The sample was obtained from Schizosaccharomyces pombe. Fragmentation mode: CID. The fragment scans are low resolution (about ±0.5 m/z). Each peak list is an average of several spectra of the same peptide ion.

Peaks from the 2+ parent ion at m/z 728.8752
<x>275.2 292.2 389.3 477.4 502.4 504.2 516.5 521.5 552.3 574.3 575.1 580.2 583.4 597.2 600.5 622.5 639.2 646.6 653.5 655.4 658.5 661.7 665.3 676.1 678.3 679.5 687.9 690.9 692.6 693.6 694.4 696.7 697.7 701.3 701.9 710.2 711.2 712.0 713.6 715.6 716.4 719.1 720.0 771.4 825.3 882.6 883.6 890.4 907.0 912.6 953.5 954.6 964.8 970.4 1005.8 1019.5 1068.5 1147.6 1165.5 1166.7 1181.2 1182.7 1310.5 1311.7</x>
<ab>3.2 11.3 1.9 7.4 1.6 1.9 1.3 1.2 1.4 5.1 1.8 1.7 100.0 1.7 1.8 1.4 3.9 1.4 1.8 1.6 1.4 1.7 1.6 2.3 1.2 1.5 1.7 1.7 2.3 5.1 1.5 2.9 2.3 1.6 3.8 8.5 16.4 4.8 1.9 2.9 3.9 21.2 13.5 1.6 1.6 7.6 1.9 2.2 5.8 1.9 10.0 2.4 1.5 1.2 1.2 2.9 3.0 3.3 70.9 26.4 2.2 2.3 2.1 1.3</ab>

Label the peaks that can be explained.
639.2 [y5], 882.6 [y8 +GVS], 953.5 [y9 +A], 477.4 [y9^2+], 1165.5 [y11 +PD], 583.4 [y11^2+], 292.2 [b2 +YQ], 1310.5 [b12], 1147.6 [y11-H2O], 574.3 [y11-H2O^2+], 275.2 [b2-NH3], 883.6 [y8 M+1], 954.6 [y9 M+1], 1166.7 [y11 M+1], 1311.7 [b12 M+1]

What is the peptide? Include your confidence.
YQPDAGVSHLLEK
Estimated confidence: 99%

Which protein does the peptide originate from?
Cytochrome b-c1 complex subunit 2, mitochondrial (qcr2, P78761), residues 55 to 67.

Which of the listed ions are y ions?
y5, y8, y9 and y11.

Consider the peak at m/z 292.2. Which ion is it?
The annotation at m/z 292.2 is b2, which stands for the first 2 residues (YQ), charge 1+.